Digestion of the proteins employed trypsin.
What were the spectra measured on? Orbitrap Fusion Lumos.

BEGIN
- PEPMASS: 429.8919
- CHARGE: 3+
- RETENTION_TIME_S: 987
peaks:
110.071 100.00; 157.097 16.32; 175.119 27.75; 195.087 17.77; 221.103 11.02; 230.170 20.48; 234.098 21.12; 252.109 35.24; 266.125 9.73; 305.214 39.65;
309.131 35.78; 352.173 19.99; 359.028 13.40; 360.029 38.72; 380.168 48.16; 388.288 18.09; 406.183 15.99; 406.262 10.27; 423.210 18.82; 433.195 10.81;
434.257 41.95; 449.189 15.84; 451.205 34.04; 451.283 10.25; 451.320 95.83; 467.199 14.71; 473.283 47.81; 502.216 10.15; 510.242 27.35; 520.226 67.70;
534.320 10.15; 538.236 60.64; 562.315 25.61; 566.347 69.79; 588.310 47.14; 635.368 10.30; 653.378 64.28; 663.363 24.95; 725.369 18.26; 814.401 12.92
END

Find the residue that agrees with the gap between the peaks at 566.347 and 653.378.
Gap: 87.031 | Match: serine (S) | Residue mass: 87.032

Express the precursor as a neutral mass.
Computed: 1286.654 Da. Method: (m/z − 1.00728) × 3.

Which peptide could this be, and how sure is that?
  GGHGAASPSDK(tmtpro), probability 99%

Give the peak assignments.
H immonium: 110.071
GH internal: 195.087
b3-H2O: 234.098
b3: 252.109
HGA internal: 266.125
cleaved tag: 305.214
b4: 309.131
a5: 352.173
b5: 380.168
a6: 423.210
b6-H2O: 433.195
b6: 451.205
y1: 451.320
a7: 510.242
b7-H2O: 520.226
b7: 538.236
y2: 566.347
y3-H2O: 635.368
y3: 653.378

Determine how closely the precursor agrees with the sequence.
The calculated m/z is 429.8919, so the error is -0.1 ppm.